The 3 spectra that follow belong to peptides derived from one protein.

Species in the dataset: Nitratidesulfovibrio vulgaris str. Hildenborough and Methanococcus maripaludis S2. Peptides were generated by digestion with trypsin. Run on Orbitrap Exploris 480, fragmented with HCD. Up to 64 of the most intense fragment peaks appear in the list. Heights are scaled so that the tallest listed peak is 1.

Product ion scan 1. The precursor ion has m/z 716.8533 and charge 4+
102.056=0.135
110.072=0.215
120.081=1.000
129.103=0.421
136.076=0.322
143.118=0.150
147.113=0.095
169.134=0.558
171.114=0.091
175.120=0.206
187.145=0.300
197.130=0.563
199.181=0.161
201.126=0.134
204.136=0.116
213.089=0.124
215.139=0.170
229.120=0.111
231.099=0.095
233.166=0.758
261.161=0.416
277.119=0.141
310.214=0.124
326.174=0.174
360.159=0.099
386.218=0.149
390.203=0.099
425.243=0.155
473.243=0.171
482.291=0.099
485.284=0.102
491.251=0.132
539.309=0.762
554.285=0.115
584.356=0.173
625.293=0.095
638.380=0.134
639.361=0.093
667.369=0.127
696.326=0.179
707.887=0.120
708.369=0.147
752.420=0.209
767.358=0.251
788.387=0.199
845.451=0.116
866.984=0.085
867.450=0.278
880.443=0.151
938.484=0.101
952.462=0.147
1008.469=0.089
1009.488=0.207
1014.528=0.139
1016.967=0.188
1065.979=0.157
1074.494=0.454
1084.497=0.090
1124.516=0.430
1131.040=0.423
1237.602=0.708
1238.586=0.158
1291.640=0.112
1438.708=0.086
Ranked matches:
* LFETIIDEEQAHFNYFDNVGGHIR	99%
Marked peaks: y1 175.120 | y4 482.291 | y5 539.309 | y6 638.380 | y7 752.420 | y8 867.450 | y9 1014.528 | y11 1291.640 | y12 1438.708 | y13^2+ 788.387 | y16^2+ 952.462 | y17^2+ 1016.967 | y18^2+ 1074.494 | y19^2+ 1131.040 | b2 261.161 | b3 390.203 | b4 491.251 | y17-NH3^2+ 1008.469 | y18-NH3^2+ 1065.979 | b4-H2O 473.243 | a2 233.166 | int TI-CO 187.145 | int TI-H2O 197.130 | int ID-CO 201.126 | int ET-H2O 213.089 | int TI 215.139 | int ID 229.120 | int ET 231.099 | int FE 277.119 | Imm-E 102.056 | Imm-H 110.072 | Imm-F 120.081 | Imm-Y 136.076

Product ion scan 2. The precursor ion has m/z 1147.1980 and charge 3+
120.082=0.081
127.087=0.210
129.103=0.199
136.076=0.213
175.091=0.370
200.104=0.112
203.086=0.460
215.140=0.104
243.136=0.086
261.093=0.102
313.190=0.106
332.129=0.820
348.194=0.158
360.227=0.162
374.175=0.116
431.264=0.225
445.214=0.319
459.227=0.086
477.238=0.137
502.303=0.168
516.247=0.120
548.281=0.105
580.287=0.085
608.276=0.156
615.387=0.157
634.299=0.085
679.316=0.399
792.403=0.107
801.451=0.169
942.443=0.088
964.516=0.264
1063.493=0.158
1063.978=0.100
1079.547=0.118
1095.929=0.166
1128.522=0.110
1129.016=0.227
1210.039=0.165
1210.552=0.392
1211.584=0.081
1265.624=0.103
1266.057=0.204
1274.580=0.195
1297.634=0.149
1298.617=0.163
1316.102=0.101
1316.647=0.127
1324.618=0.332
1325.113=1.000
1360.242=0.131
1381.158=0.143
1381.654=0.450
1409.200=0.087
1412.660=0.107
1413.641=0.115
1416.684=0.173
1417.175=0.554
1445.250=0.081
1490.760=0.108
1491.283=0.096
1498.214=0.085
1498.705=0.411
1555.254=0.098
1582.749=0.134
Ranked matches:
* AMELYAITQYMNQHYGLDSMDYGELAANVK	99%
Marked peaks: y3 360.227 | y4 431.264 | y5 502.303 | y6 615.387 | y8 801.451 | y9 964.516 | y10 1079.547 | y12 1297.634 | y13 1412.660 | y15 1582.749 | y20^2+ 1128.522 | y21^2+ 1210.039 | y23^2+ 1324.618 | y24^2+ 1381.158 | b2 203.086 | b3 332.129 | b4 445.214 | b5 608.276 | b6 679.316 | b7 792.403 | y1-H2O 129.103 | y23-NH3^2+ 1316.102 | b18-NH3^2+ 1063.493 | a2 175.091 | a5 580.287 | int IT 215.140 | int EL 243.136 | int ME 261.093 | int LYA 348.194 | int MEL 374.175 | int ELYA 477.238 | Imm-Y 136.076 | y20^2+ iso1 1129.016 | y23^2+ iso1 1325.113 | y24^2+ iso1 1381.654

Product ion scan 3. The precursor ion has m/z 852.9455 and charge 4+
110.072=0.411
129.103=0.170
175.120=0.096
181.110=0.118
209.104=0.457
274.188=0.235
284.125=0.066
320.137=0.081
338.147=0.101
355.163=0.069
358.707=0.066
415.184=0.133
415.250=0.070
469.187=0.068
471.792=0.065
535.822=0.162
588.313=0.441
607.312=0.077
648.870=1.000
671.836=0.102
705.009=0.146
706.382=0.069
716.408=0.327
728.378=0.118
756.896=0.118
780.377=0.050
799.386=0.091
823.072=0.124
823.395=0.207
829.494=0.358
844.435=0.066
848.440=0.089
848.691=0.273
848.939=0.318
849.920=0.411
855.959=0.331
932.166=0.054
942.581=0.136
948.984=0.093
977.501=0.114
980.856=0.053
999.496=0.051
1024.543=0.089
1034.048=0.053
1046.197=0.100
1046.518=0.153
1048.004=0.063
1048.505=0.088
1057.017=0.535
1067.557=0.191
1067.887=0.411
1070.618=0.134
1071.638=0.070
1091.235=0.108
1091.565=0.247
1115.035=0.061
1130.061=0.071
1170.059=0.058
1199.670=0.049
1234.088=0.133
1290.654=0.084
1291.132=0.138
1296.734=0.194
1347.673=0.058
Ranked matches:
* HAEMFAERIKELGGEPTTDPEGAIIKGQEVR	99%
Marked peaks: y1 175.120 | y2 274.188 | y5 588.313 | y6 716.408 | y6^2+ 358.707 | y7 829.494 | y7^2+ 415.250 | y8 942.581 | y8^2+ 471.792 | y10^2+ 535.822 | y11 1199.670 | y12 1296.734 | y12^2+ 648.870 | y13^2+ 706.382 | y16^2+ 855.959 | y19^2+ 977.501 | y20^2+ 1034.048 | y27^3+ 980.856 | y28^3+ 1024.543 | y29^3+ 1067.557 | y30^3+ 1091.235 | b2 209.104 | b3 338.147 | b4 469.187 | b10^2+ 607.312 | b11^2+ 671.836 | b12^2+ 728.378 | b15^2+ 849.920 | b18^2+ 999.496 | b19^2+ 1057.017 | b19^3+ 705.009 | b21^2+ 1170.059 | b21^3+ 780.377 | b22^3+ 799.386 | b23^2+ 1234.088 | b3-H2O 320.137 | b19-H2O^2+ 1048.004 | b19-NH3^2+ 1048.505 | a2 181.110 | parent-H2O^4+ 848.440 | parent-NH3^4+ 848.691 | int GEP 284.125 | int PEGA 355.163 | int PTTD 415.184 | Imm-H 110.072 | parent-NH3^4+ iso1 848.939 | y29^3+ iso1 1067.887 | y30^3+ iso1 1091.565

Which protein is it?
Bacterioferritin (bfr, Q72C87, Nitratidesulfovibrio vulgaris).

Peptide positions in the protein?
AMELYAITQYMNQHYGLDSMDYGELAANVK (23-52), HAEMFAERIKELGGEPTTDPEGAIIKGQEVR (61-91), LFETIIDEEQAHFNYFDNVGGHIR (126-149).

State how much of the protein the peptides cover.
Coverage: 85 of 179 residues, 47%.